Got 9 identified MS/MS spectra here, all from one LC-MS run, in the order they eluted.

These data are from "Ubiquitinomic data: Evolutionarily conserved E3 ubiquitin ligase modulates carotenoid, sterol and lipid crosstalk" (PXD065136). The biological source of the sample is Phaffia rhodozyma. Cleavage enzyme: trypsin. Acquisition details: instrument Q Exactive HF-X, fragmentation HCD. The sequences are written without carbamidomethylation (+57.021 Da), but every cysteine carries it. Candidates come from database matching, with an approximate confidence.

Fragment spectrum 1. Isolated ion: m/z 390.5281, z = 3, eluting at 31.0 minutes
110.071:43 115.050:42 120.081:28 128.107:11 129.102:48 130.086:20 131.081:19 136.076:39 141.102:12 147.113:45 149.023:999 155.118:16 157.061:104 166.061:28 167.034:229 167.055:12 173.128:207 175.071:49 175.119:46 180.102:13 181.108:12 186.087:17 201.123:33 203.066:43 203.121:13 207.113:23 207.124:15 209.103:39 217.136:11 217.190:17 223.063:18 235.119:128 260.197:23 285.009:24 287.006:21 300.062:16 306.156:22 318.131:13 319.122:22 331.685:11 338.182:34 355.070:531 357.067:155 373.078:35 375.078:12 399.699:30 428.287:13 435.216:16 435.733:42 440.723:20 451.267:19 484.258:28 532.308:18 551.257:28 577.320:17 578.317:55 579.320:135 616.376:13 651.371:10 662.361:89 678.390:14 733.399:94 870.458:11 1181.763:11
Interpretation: SDPHAPNLYR
Probability correct: 90%
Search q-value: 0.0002
Residues the ladder does not order: S1-D2, P6-N7
Ion assignments:
110.071 43 imm(H)
115.050 42 unknown
120.081 28 unknown
128.107 11 unknown
129.102 48 unknown
130.086 20 unknown
131.081 19 unknown
136.076 39 imm(Y)
141.102 12 unknown
147.113 45 unknown
149.023 999 unknown
155.118 16 unknown
157.061 104 unknown
166.061 28 unknown
167.034 229 unknown
167.055 12 unknown
173.128 207 unknown
175.071 49 a2
175.119 46 y1
180.102 13 unknown
181.108 12 unknown
186.087 17 unknown
201.123 33 unknown
203.066 43 b2
203.121 13 unknown
207.113 23 unknown
207.124 15 unknown
209.103 39 unknown
217.136 11 unknown
217.190 17 unknown
223.063 18 unknown
235.119 128 unknown
260.197 23 unknown
285.009 24 unknown
287.006 21 unknown
300.062 16 unknown
306.156 22 unknown
318.131 13 unknown
319.122 22 unknown
331.685 11 y5 2+
338.182 34 y2
355.070 531 unknown
357.067 155 unknown
373.078 35 unknown
375.078 12 unknown
399.699 30 unknown
428.287 13 unknown
435.216 16 unknown
435.733 42 y7 2+
440.723 20 unknown
451.267 19 y3
484.258 28 y8 2+
532.308 18 unknown
551.257 28 unknown
577.320 17 unknown
578.317 55 unknown
579.320 135 unknown
616.376 13 unknown
651.371 10 unknown
662.361 89 y5
678.390 14 unknown
733.399 94 y6
870.458 11 y7
1181.763 11 unknown

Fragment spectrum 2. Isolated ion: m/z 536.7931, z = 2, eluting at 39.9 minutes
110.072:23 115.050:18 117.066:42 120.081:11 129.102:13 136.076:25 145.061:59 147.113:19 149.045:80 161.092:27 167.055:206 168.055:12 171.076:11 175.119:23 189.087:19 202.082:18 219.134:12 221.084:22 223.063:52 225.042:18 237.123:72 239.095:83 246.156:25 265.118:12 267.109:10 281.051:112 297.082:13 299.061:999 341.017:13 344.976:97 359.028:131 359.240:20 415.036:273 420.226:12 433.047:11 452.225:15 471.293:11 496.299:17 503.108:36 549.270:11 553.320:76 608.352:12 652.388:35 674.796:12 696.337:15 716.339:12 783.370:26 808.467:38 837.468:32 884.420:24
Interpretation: TYSLHNPIK
Probability correct: 90%
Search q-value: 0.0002
Residues the ladder does not order: T1-Y2, S3-L4, P7-I8
Ion assignments:
110.072 23 imm(H)
115.050 18 unknown
117.066 42 unknown
120.081 11 unknown
129.102 13 y1-H2O
136.076 25 imm(Y)
145.061 59 unknown
147.113 19 y1
149.045 80 unknown
161.092 27 unknown
167.055 206 unknown
168.055 12 unknown
171.076 11 unknown
175.119 23 unknown
189.087 19 unknown
202.082 18 unknown
219.134 12 unknown
221.084 22 unknown
223.063 52 unknown
225.042 18 unknown
237.123 72 a2
239.095 83 unknown
246.156 25 unknown
265.118 12 b2
267.109 10 unknown
281.051 112 unknown
297.082 13 unknown
299.061 999 unknown
341.017 13 unknown
344.976 97 unknown
359.028 131 unknown
359.240 20 unknown
415.036 273 unknown
420.226 12 unknown
433.047 11 unknown
452.225 15 unknown
471.293 11 y4
496.299 17 unknown
503.108 36 unknown
549.270 11 unknown
553.320 76 unknown
608.352 12 y5
652.388 35 unknown
674.796 12 unknown
696.337 15 unknown
716.339 12 b6
783.370 26 unknown
808.467 38 y7
837.468 32 unknown
884.420 24 unknown
Probable co-eluting peptide: TSTSFEAAMK, 2+, precursor 536.75. Ions: 189.09 -> b2, 420.23 -> y4, 549.27 -> y5, 696.34 -> y6, 783.37 -> y7, 884.42 -> y8

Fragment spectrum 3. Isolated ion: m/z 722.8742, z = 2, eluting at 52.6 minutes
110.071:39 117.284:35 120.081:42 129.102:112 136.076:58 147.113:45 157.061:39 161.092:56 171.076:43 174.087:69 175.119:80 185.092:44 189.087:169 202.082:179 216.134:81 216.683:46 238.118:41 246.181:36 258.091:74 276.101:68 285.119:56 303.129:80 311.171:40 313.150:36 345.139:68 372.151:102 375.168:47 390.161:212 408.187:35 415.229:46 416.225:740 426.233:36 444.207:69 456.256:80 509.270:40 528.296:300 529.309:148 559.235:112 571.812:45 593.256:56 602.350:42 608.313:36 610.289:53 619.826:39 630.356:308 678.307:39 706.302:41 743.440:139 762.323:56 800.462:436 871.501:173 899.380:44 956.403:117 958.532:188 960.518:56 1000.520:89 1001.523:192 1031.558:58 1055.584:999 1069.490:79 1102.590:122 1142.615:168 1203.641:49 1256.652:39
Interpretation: TSNSPSAGLTLPSGR
Probability correct: 99%
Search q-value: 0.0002
Residues the ladder does not order: T1-S2, P12-G14
Ion assignments:
110.071 39 unknown
117.284 35 unknown
120.081 42 unknown
129.102 112 unknown
136.076 58 unknown
147.113 45 unknown
157.061 39 unknown
161.092 56 a2
171.076 43 b2-H2O
174.087 69 int(SN-CO)
175.119 80 y1
185.092 44 int(SP)
189.087 169 b2
202.082 179 int(SN)
216.134 81 unknown
216.683 46 unknown
238.118 41 unknown
246.181 36 unknown
258.091 74 unknown
276.101 68 unknown
285.119 56 b3-H2O
303.129 80 b3
311.171 40 unknown
313.150 36 int(PSAG)
345.139 68 unknown
372.151 102 b4-H2O
375.168 47 unknown
390.161 212 b4
408.187 35 unknown
415.229 46 unknown
416.225 740 y4
426.233 36 int(PSAGL)
444.207 69 unknown
456.256 80 unknown
509.270 40 unknown
528.296 300 y11 2+
529.309 148 y5
559.235 112 unknown
571.812 45 y12 2+
593.256 56 unknown
602.350 42 unknown
608.313 36 unknown
610.289 53 unknown
619.826 39 y13-H2O 2+
630.356 308 y6
678.307 39 unknown
706.302 41 unknown
743.440 139 y7
762.323 56 unknown
800.462 436 y8
871.501 173 y9
899.380 44 unknown
956.403 117 unknown
958.532 188 y10
960.518 56 unknown
1000.520 89 unknown
1001.523 192 unknown
1031.558 58 unknown
1055.584 999 y11
1069.490 79 unknown
1102.590 122 unknown
1142.615 168 y12
1203.641 49 unknown
1256.652 39 y13

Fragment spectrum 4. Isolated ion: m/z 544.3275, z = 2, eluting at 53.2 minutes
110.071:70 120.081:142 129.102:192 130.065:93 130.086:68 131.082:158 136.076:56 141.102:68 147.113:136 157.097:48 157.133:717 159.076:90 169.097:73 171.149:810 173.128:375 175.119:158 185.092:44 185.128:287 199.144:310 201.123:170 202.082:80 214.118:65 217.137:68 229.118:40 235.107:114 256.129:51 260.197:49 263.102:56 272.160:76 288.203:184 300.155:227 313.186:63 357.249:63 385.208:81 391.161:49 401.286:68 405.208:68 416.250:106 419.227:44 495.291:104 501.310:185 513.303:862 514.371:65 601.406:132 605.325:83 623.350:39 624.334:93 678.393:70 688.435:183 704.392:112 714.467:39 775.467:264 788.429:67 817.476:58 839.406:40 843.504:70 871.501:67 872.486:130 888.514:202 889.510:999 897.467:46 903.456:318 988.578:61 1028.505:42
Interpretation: VVNSSSIILR
Probability correct: 99%
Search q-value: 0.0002
Residues the ladder does not order: none
Ion assignments:
110.071 70 unknown
120.081 142 unknown
129.102 192 unknown
130.065 93 unknown
130.086 68 unknown
131.082 158 unknown
136.076 56 unknown
141.102 68 unknown
147.113 136 unknown
157.097 48 unknown
157.133 717 unknown
159.076 90 unknown
169.097 73 unknown
171.149 810 a2
173.128 375 unknown
175.119 158 y1
185.092 44 unknown
185.128 287 unknown
199.144 310 b2
201.123 170 unknown
202.082 80 unknown
214.118 65 unknown
217.137 68 unknown
229.118 40 unknown
235.107 114 unknown
256.129 51 unknown
260.197 49 unknown
263.102 56 unknown
272.160 76 unknown
288.203 184 y2
300.155 227 unknown
313.186 63 b3
357.249 63 unknown
385.208 81 unknown
391.161 49 unknown
401.286 68 y3
405.208 68 unknown
416.250 106 unknown
419.227 44 unknown
495.291 104 unknown
501.310 185 unknown
513.303 862 unknown
514.371 65 y4
601.406 132 y5
605.325 83 unknown
623.350 39 unknown
624.334 93 unknown
678.393 70 unknown
688.435 183 y6
704.392 112 unknown
714.467 39 unknown
775.467 264 y7
788.429 67 unknown
817.476 58 unknown
839.406 40 unknown
843.504 70 unknown
871.501 67 y8-H2O
872.486 130 y8-NH3
888.514 202 unknown
889.510 999 y8
897.467 46 unknown
903.456 318 unknown
988.578 61 y9
1028.505 42 unknown
Probable co-eluting peptide: AIDFQPPATK, 2+, precursor 544.29. Ions: 147.11 -> y1, 185.13 -> b2, 300.16 -> b3, 416.25 -> y4, 513.30 -> y5, 788.43 -> y7, 903.46 -> y8

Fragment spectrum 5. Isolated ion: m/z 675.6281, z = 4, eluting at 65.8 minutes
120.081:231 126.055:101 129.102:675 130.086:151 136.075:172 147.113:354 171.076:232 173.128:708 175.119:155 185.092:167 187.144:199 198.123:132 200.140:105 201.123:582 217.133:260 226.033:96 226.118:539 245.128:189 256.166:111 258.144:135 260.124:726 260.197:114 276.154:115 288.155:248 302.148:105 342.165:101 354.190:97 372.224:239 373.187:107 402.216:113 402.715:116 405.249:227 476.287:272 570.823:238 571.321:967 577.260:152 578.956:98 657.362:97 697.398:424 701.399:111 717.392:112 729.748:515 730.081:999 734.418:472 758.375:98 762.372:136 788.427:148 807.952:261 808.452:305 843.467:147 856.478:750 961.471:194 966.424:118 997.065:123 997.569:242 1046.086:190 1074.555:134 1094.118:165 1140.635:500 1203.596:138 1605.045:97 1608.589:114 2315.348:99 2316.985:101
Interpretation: TVSPQPPPLAPFGAAKPSISQQKPQK
Probability correct: 90%
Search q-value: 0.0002
Residues the ladder does not order: T1-V2, P4-Q5, P8-A10, G13-K16, P17-I19, S20-K23, P24-Q25
Ion assignments:
120.081 231 imm(F)
126.055 101 unknown
129.102 675 y1-H2O
130.086 151 y1-NH3
136.075 172 unknown
147.113 354 y1
171.076 232 unknown
173.128 708 a2
175.119 155 unknown
185.092 167 int(SP)
187.144 199 unknown
198.123 132 int(PQ-CO)
200.140 105 int(AK)
201.123 582 b2
217.133 260 int(PF-CO)
226.033 96 unknown
226.118 539 int(PQ)
245.128 189 int(PF)
256.166 111 unknown
258.144 135 y2-NH3
260.124 726 unknown
260.197 114 unknown
276.154 115 unknown
288.155 248 b3
302.148 105 int(PFG)
342.165 101 unknown
354.190 97 unknown
372.224 239 y3
373.187 107 int(APFG)
402.216 113 unknown
402.715 116 unknown
405.249 227 int(PPPL)
476.287 272 int(PPPLA)
570.823 238 y10 2+
571.321 967 y16 3+
577.260 152 unknown
578.956 98 unknown
657.362 97 unknown
697.398 424 y20 3+
701.399 111 unknown
717.392 112 unknown
729.748 515 y21 3+
730.081 999 y21 3+ isotope
734.418 472 y14 2+
758.375 98 unknown
762.372 136 unknown
788.427 148 unknown
807.952 261 y15 2+
808.452 305 y15 2+ isotope
843.467 147 y7
856.478 750 y16 2+
961.471 194 unknown
966.424 118 unknown
997.065 123 y19 2+
997.569 242 y19 2+ isotope
1046.086 190 unknown
1074.555 134 unknown
1094.118 165 y21 2+
1140.635 500 y10
1203.596 138 unknown
1605.045 97 unknown
1608.589 114 unknown
2315.348 99 unknown
2316.985 101 unknown

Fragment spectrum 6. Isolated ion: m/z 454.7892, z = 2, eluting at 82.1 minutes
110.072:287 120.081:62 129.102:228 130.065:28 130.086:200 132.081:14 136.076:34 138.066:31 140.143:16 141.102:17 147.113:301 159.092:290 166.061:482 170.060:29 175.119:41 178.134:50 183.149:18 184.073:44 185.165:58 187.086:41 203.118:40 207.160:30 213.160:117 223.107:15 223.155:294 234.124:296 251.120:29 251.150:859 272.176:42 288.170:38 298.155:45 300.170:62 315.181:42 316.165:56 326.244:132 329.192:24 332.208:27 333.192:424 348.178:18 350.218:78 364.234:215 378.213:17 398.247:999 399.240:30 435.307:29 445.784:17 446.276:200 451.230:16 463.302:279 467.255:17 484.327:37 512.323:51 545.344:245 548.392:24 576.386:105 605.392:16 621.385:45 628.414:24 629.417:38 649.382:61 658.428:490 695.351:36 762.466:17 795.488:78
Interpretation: LHLEKIR
Probability correct: 85%
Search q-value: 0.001
Residues the ladder does not order: E4-I6
Ion assignments:
110.072 287 imm(H)
120.081 62 unknown
129.102 228 unknown
130.065 28 unknown
130.086 200 unknown
132.081 14 unknown
136.076 34 unknown
138.066 31 unknown
140.143 16 unknown
141.102 17 unknown
147.113 301 unknown
159.092 290 unknown
166.061 482 unknown
170.060 29 unknown
175.119 41 y1
178.134 50 unknown
183.149 18 unknown
184.073 44 unknown
185.165 58 unknown
187.086 41 unknown
203.118 40 unknown
207.160 30 unknown
213.160 117 unknown
223.107 15 unknown
223.155 294 a2
234.124 296 unknown
251.120 29 unknown
251.150 859 b2
272.176 42 unknown
288.170 38 unknown
298.155 45 unknown
300.170 62 unknown
315.181 42 unknown
316.165 56 unknown
326.244 132 unknown
329.192 24 unknown
332.208 27 unknown
333.192 424 unknown
348.178 18 unknown
350.218 78 unknown
364.234 215 b3
378.213 17 unknown
398.247 999 y6 2+
399.240 30 unknown
435.307 29 unknown
445.784 17 parent-H2O 2+
446.276 200 parent-NH3 2+
451.230 16 unknown
463.302 279 unknown
467.255 17 unknown
484.327 37 unknown
512.323 51 unknown
545.344 245 y4
548.392 24 unknown
576.386 105 unknown
605.392 16 unknown
621.385 45 unknown
628.414 24 unknown
629.417 38 unknown
649.382 61 unknown
658.428 490 y5
695.351 36 unknown
762.466 17 unknown
795.488 78 y6

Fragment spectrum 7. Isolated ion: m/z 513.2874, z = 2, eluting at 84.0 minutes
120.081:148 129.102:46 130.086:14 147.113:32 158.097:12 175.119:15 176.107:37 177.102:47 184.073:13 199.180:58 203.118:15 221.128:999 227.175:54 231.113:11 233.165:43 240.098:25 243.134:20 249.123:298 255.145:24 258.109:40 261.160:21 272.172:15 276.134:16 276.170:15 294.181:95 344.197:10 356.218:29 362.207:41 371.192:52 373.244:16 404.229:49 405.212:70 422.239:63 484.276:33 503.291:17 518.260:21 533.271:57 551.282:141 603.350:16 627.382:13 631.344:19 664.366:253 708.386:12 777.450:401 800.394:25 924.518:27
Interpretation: TFLLEQFK
Probability correct: 99%
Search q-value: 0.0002
Residues the ladder does not order: none
Ion assignments:
120.081 148 imm(F)
129.102 46 y1-H2O
130.086 14 y1-NH3
147.113 32 y1
158.097 12 unknown
175.119 15 unknown
176.107 37 unknown
177.102 47 unknown
184.073 13 unknown
199.180 58 int(LL-CO)
203.118 15 unknown
221.128 999 a2
227.175 54 int(LL)
231.113 11 b2-H2O
233.165 43 int(FL-CO)
240.098 25 int(EQ-H2O)
243.134 20 int(LE)
249.123 298 b2
255.145 24 unknown
258.109 40 int(EQ)
261.160 21 int(FL)
272.172 15 unknown
276.134 16 int(QF)
276.170 15 y2-H2O
294.181 95 y2
344.197 10 b3-H2O
356.218 29 int(LLE)
362.207 41 b3
371.192 52 int(LEQ)
373.244 16 unknown
404.229 49 y3-H2O
405.212 70 y3-NH3
422.239 63 y3
484.276 33 int(LLEQ)
503.291 17 unknown
518.260 21 int(LEQF)
533.271 57 y4-H2O
551.282 141 y4
603.350 16 unknown
627.382 13 unknown
631.344 19 unknown
664.366 253 y5
708.386 12 unknown
777.450 401 y6
800.394 25 unknown
924.518 27 y7

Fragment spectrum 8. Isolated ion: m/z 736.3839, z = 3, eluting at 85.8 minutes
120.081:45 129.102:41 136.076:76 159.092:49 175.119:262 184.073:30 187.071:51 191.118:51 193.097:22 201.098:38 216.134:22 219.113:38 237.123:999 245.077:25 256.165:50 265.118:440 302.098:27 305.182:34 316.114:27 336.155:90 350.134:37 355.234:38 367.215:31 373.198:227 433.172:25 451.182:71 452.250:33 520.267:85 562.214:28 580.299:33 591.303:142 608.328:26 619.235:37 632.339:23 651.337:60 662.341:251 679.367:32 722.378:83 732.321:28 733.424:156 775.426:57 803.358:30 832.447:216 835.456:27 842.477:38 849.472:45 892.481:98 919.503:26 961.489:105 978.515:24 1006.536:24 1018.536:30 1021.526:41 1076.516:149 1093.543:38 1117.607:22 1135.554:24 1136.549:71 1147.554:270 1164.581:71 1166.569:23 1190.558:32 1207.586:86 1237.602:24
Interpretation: AFSKPTPIQACSWPALFTGK
Probability correct: 90%
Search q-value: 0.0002
Residues the ladder does not order: A1-F2, S3-T6, P7-I8, P14-L16, T18-K20
Ion assignments:
120.081 45 imm(F)
129.102 41 y1-H2O
136.076 76 unknown
159.092 49 imm(W)
175.119 262 unknown
184.073 30 unknown
187.071 51 unknown
191.118 51 a2
193.097 22 unknown
201.098 38 unknown
216.134 22 unknown
219.113 38 b2
237.123 999 unknown
245.077 25 unknown
256.165 50 unknown
265.118 440 unknown
302.098 27 unknown
305.182 34 y3
316.114 27 unknown
336.155 90 unknown
350.134 37 unknown
355.234 38 unknown
367.215 31 y7 2+
373.198 227 unknown
433.172 25 unknown
451.182 71 unknown
452.250 33 y4
520.267 85 unknown
562.214 28 unknown
580.299 33 unknown
591.303 142 unknown
608.328 26 unknown
619.235 37 unknown
632.339 23 b6
651.337 60 unknown
662.341 251 unknown
679.367 32 unknown
722.378 83 unknown
732.321 28 unknown
733.424 156 y7
775.426 57 unknown
803.358 30 unknown
832.447 216 unknown
835.456 27 unknown
842.477 38 b8
849.472 45 unknown
892.481 98 unknown
919.503 26 y8
961.489 105 unknown
978.515 24 unknown
1006.536 24 y9
1018.536 30 unknown
1021.526 41 unknown
1076.516 149 unknown
1093.543 38 unknown
1117.607 22 unknown
1135.554 24 unknown
1136.549 71 unknown
1147.554 270 unknown
1164.581 71 unknown
1166.569 23 y10
1190.558 32 unknown
1207.586 86 unknown
1237.602 24 y11

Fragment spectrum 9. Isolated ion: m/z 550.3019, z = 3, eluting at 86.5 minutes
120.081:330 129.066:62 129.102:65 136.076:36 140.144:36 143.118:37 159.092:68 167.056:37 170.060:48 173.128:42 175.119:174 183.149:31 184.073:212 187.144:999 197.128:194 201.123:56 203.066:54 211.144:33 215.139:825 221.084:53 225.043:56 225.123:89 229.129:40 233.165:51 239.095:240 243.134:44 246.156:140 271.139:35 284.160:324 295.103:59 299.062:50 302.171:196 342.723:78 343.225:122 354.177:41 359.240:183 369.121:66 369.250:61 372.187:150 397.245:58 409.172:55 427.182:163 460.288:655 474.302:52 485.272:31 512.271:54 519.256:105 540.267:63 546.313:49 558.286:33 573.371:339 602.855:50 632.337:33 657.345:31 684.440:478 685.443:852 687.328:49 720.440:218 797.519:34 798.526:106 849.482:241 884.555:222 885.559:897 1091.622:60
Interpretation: EISDIK(gg)EFLTIAR
Probability correct: 99%
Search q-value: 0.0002
Residues the ladder does not order: E1-I2, S3-D4
Ion assignments:
120.081 330 imm(F)
129.066 62 unknown
129.102 65 unknown
136.076 36 unknown
140.144 36 unknown
143.118 37 unknown
159.092 68 unknown
167.056 37 unknown
170.060 48 unknown
173.128 42 unknown
175.119 174 y1
183.149 31 unknown
184.073 212 unknown
187.144 999 unknown
197.128 194 unknown
201.123 56 unknown
203.066 54 unknown
211.144 33 unknown
215.139 825 a2
221.084 53 unknown
225.043 56 unknown
225.123 89 b2-H2O
229.129 40 y2-NH3
233.165 51 unknown
239.095 240 unknown
243.134 44 b2
246.156 140 y2
271.139 35 unknown
284.160 324 unknown
295.103 59 unknown
299.062 50 unknown
302.171 196 a3
342.723 78 unknown
343.225 122 unknown
354.177 41 unknown
359.240 183 y3
369.121 66 unknown
369.250 61 unknown
372.187 150 unknown
397.245 58 unknown
409.172 55 unknown
427.182 163 b4-H2O
460.288 655 y4
474.302 52 unknown
485.272 31 int(IK(gg)E)
512.271 54 unknown
519.256 105 int(K(gg)EF)
540.267 63 b5-H2O
546.313 49 y8 2+
558.286 33 int(SDIK(gg))
573.371 339 y5
602.855 50 y9 2+
632.337 33 int(IK(gg)EF)
657.345 31 unknown
684.440 478 unknown
685.443 852 unknown
687.328 49 unknown
720.440 218 y6
797.519 34 unknown
798.526 106 unknown
849.482 241 y7
884.555 222 unknown
885.559 897 unknown
1091.622 60 y8